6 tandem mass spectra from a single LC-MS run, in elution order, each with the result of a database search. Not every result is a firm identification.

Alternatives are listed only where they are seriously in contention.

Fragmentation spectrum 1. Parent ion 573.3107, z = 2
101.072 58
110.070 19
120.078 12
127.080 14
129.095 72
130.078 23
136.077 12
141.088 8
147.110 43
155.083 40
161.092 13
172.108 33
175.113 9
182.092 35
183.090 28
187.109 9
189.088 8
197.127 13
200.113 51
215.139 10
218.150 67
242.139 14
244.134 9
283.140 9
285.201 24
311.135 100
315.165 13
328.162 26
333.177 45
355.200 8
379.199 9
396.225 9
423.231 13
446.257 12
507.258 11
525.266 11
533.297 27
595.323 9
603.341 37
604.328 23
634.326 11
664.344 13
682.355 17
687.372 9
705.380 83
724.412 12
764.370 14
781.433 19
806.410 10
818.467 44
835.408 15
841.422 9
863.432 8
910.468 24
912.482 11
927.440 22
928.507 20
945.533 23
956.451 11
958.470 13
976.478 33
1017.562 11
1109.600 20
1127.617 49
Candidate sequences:
1. QAQLTASIN[+0.9840]AK | 0.99
Modifications: deamidation on N9 | Molecular formula: C48H84N14O18 | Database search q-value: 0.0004
Labelled peaks:
101.072,a1
147.110,y1
172.108,a2
182.092,b2-H2O
197.127,internal LT-H2O
215.139,internal LT
218.150,y2
311.135,b3-NH3
315.165,y3-H2O
328.162,b3
333.177,y3
423.231,b4-H2O
446.257,y4
525.266,b5-NH3
533.297,y5
595.323,b6-H2O
604.328,y6
682.355,b7-H2O
687.372,y7-H2O
705.380,y7
818.467,y8
910.468,b9-H2O
928.507,y9-H2O
1017.562,y10

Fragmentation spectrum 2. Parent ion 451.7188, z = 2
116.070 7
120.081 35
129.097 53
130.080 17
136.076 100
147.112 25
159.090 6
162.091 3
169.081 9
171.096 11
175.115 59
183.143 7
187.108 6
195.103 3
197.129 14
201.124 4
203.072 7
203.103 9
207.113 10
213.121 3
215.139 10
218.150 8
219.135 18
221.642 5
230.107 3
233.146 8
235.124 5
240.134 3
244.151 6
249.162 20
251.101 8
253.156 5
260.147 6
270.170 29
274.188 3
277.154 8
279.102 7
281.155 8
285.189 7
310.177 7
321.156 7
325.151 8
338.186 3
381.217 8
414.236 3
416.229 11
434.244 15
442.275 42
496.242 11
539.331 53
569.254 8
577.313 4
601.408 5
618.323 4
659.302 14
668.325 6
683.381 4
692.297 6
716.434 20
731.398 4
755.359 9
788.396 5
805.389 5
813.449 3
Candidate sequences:
1. ELYDYAK with an M+1 precursor | 0.80
Labelled peaks:
136.076,immonium Y
147.112,y1
201.124,y2-NH3
215.139,a2
218.150,y2
381.217,y3
496.242,y4
659.302,y5
755.359,y6-NH3

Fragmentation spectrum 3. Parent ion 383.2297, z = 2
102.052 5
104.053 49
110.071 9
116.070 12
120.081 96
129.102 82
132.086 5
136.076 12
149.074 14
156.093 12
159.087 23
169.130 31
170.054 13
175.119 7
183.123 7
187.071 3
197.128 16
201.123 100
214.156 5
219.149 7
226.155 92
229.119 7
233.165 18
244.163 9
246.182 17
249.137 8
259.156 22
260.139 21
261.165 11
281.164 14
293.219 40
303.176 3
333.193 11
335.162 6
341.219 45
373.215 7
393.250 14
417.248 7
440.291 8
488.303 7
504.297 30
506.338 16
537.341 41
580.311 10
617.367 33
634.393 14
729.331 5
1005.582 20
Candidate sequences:
1. DIPVPKP | 0.45
2. DLPVPKP | 0.45
Labelled peaks under the best match:
116.070,y1
201.123,a2
226.155,y2-H2O
229.119,b2
244.163,y2
341.219,y3
440.291,y4
537.341,y5

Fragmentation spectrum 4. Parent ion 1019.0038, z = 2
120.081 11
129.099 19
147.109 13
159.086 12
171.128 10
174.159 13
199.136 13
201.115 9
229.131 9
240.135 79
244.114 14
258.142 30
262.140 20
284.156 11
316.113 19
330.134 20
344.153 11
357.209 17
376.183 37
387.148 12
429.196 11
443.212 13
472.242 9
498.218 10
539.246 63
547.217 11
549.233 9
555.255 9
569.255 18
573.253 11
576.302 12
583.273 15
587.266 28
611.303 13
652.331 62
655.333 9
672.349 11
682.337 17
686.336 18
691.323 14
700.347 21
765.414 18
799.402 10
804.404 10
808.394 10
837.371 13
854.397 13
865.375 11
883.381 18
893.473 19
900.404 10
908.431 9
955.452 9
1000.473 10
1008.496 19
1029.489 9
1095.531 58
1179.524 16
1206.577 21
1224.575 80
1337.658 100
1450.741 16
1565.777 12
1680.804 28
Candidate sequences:
1. ASVVDDIIESN[+0.9840]QILYNDK | 0.98
Modifications: deamidation on N11 | Molecular formula: C88H141N21O34 | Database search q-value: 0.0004
Labelled peaks:
240.135,b3-H2O
258.142,b3
262.140,y2
357.209,b4
376.183,y3
429.196,internal VVDD
443.212,internal VDDI
472.242,b5
539.246,y4
569.255,b6-H2O
587.266,b6
652.331,y5
682.337,b7-H2O
700.347,b7
765.414,y6
893.473,y7
1008.496,y8
1095.531,y9
1224.575,y10
1337.658,y11
1450.741,y12
1565.777,y13
1680.804,y14

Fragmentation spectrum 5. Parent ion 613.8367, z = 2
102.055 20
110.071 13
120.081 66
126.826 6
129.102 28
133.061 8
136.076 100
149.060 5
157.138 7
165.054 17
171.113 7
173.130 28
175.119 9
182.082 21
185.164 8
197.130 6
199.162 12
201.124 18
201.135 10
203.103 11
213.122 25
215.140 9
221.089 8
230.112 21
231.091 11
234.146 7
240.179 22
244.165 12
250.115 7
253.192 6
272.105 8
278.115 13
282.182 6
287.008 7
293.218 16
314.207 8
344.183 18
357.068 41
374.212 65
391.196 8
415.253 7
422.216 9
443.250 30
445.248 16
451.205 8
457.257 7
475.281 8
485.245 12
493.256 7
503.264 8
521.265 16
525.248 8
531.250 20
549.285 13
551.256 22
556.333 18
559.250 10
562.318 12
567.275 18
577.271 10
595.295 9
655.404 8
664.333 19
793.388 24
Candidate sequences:
1. TELVLVNYIY | 0.75
Labelled peaks:
102.055,immonium E
136.076,immonium Y
182.082,y1
203.103,a2
344.183,b3
415.253,a4
443.250,b4
556.333,b5
655.404,b6

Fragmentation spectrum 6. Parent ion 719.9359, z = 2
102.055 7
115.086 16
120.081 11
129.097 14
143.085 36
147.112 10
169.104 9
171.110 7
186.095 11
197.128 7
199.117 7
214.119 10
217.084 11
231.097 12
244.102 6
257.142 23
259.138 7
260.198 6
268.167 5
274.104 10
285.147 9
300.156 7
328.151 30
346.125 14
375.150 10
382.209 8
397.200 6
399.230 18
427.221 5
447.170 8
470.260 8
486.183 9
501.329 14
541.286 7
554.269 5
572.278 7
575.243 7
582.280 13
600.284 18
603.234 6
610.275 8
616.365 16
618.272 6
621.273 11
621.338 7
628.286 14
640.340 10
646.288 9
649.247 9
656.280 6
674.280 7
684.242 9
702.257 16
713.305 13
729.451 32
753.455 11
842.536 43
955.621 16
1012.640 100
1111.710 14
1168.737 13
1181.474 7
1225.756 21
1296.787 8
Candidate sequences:
1. AAAGGVGLILDQLLK | 0.99
Modifications: none | Molecular formula: C65H115N17O19 | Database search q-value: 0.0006
Labelled peaks:
115.086,a2
147.112,y1
214.119,b3
260.198,y2
470.260,internal ILDQ
616.365,y5
729.451,y6
842.536,y7
955.621,y8
1012.640,y9
1111.710,y10
1168.737,y11
1225.756,y12
1296.787,y13

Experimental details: The protein sample was treated with trypsin for digestion.